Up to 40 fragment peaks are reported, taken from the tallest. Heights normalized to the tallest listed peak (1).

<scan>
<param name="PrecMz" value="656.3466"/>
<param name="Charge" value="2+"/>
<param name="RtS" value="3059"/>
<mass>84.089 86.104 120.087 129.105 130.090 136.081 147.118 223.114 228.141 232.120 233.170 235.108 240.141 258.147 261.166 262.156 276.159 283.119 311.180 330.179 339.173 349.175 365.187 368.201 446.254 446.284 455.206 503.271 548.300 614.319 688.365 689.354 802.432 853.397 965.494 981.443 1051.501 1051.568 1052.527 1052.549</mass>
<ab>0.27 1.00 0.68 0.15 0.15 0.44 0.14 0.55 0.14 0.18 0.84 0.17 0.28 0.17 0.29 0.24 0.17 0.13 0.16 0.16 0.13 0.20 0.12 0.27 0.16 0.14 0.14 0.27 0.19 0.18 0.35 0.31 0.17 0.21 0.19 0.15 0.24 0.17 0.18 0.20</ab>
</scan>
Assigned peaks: 147.118 -> y1 +K; 276.159 -> y2 +E; 446.254 -> y4 +GI; 503.271 -> y5 +G; 688.365 -> y7 +GQ; 1051.568 -> y10 +SYL; 261.166 -> b2 +IF; 129.105 -> y1-H2O; 130.090 -> y1-NH3; 258.147 -> y2-H2O; 614.319 -> y6-NH3; 330.179 -> b3-H2O; 233.170 -> a2; 228.141 -> int(GGI)
What it could be:
  IFSYLGQGGIEK (almost certain)
Modifications: none
Intensity explained: 32%
Neutral mass: 1310.679 Da

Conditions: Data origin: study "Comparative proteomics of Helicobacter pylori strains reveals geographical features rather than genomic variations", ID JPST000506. The sample: organism: Helicobacter pylori. Protein cleavage by trypsin.